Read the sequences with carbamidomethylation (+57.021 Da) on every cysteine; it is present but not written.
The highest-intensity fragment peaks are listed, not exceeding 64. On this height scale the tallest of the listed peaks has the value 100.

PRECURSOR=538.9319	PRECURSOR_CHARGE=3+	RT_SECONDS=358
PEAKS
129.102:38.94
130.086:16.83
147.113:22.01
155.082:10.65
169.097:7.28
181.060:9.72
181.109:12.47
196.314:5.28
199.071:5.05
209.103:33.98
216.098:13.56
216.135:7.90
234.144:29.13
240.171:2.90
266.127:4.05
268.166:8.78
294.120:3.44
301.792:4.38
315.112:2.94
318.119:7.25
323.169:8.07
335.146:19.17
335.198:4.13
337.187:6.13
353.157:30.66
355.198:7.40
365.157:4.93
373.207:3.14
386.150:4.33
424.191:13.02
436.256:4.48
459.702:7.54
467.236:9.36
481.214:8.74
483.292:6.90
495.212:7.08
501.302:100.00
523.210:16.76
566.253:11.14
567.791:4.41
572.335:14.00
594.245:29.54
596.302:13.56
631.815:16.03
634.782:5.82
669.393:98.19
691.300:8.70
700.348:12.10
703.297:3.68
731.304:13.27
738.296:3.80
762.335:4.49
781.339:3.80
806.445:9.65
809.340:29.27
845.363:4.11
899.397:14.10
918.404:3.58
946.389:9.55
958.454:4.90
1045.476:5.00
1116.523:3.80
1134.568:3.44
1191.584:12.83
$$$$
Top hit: SQHAGPCAHPAPGLSK
How sure: 0.99
Alternatives: none in contention
Elemental formula: C68H107N23O21S; Cleavages seen: 12 of 15; From protein: Autophagy-related protein 9 (SMACR_08312, A0A8S8ZMS2); Stretches of unproven order: S1-Q2, P6-C7, P12-G13
Interpreted peaks:
ion	m/z
y1	147.113
y2	234.144
y5	501.302
y6	572.335
y7	669.393
y7++	335.198
y8	806.445
y11	1134.568
y11++	567.791
y12	1191.584
y12++	596.302
y13++	631.815
y14++	700.348
y14+++	467.236
b2	216.098
b3	353.157
b4	424.191
b5	481.214
b7	738.296
b8	809.340
b9	946.389
b13++	634.782
y1-H2O	129.102
y1-NH3	130.086
y2-H2O	216.135
y5-H2O	483.292
b2-NH3	199.071
b3-H2O	335.146
a8	781.339
a9	918.404
GP internal	155.082
PA internal	169.097
HA-CO internal	181.109
HA internal	209.103
QH internal	266.127
PGL internal	268.166
GPC internal	315.112
PAPG internal	323.169
PGLS internal	355.198
AGPC internal	386.150
PAPGL internal	436.256

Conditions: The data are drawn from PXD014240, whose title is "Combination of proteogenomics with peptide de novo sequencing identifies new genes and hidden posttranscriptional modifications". Taxon: Sordaria macrospora. Sample conditions: strain: R19027 (wild type); genotype: wild type; genome: PRJNA391581; material: mycelium; time: 7 days; medium: BMM liquid medium; method: trypsin digestion, pH 8. Cleaved with trypsin.